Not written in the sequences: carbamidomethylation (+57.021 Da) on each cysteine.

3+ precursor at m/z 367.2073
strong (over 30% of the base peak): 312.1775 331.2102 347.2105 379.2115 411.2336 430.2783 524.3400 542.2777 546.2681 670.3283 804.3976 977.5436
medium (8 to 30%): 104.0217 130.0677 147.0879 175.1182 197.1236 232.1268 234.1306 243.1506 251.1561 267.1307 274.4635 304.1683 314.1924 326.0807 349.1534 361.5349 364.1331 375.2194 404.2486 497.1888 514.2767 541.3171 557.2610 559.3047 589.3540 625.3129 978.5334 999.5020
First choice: LHQYQVVGR
Chance of being right: 0.98
Lower-ranked matches: none in contention
Modified residues: none | Molecular formula: C49H78N16O13 | Theoretical neutral mass: 1098.5934 Da | Precursor mass error: +6.0 ppm | Intensity explained: 26% | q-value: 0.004 | Observed mass: 1098.600 Da
Peak identities:
mz,ion
175.1182,y1
331.2102,y3
361.5349,p-NH3 3+
379.2115,b3
430.2783,y4
514.2767,a4
541.3171,y5-NH3
542.2777,b4
670.3283,b5

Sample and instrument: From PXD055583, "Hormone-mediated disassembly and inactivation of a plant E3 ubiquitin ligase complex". Sample organism: Arabidopsis thaliana. Protease: trypsin. The instrument in this experiment was TripleTOF 5600.